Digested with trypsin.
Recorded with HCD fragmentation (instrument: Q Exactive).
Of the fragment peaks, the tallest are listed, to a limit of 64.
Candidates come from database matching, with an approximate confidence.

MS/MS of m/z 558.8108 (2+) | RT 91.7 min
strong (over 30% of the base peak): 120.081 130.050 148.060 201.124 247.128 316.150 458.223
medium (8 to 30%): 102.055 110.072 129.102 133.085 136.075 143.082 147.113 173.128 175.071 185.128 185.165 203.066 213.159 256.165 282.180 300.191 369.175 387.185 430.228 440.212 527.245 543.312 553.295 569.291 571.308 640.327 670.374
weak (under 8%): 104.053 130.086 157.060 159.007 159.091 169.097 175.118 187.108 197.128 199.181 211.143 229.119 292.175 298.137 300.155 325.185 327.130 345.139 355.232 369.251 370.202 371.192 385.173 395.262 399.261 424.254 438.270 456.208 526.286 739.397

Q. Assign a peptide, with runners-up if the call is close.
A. SDLAALVSLVE
Confidence: high

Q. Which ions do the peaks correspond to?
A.
102.055  immonium E
130.050  y1-H2O
143.082  int. AA
148.060  y1
169.097  int. VS-H2O
173.128  int. SL-CO
175.071  a2
185.128  int. LA
185.165  int. LV-CO
187.108  int. VS
201.124  int. SL
203.066  b2
213.159  int. LV
229.119  y2-H2O
247.128  y2
256.165  int. LAA
282.180  int. LVS-H2O
298.137  b3-H2O
300.155  int. DLA
300.191  int. LVS
316.150  b3
355.232  int. AALV
369.175  b4-H2O
369.251  int. LAAL
371.192  int. DLAA
387.185  b4
399.261  int. VSLV
430.228  a5
440.212  b5-H2O
458.223  b5
543.312  a6
553.295  b6-H2O
571.308  b6
670.374  b7
739.397  b8-H2O

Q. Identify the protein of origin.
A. Anastral spindle 2, isoform A (ana2, Q9XZ31), residues 195 to 205.